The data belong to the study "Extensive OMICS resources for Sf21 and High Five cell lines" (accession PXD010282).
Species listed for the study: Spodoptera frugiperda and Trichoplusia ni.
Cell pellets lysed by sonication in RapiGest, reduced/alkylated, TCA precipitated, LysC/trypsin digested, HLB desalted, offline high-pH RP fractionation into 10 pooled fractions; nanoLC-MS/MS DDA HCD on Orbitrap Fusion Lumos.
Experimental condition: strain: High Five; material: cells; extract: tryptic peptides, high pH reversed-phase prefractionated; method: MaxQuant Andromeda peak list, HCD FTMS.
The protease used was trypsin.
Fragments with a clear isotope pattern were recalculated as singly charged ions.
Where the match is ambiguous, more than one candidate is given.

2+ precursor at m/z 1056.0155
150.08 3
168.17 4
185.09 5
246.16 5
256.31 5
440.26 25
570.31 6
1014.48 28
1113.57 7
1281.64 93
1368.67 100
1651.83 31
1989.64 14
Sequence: GSLDSPSVSPAVSESEAAPPAR
Conf.: fairly confident, 90%
Precursor mass error: -0.7 ppm; Explained intensity: 88%; Protein: Protein ELYS isoform X1 (LOC113497343, A0A7E5VWF4); Residues: 2557-2578; Precursor neutral mass: 2110.016 Da
Peaks accounted for: 185.09 int SP, 246.16 y2, 440.26 y4, 1014.48 y10, 1281.64 y13, 1368.67 y14, 1651.83 y17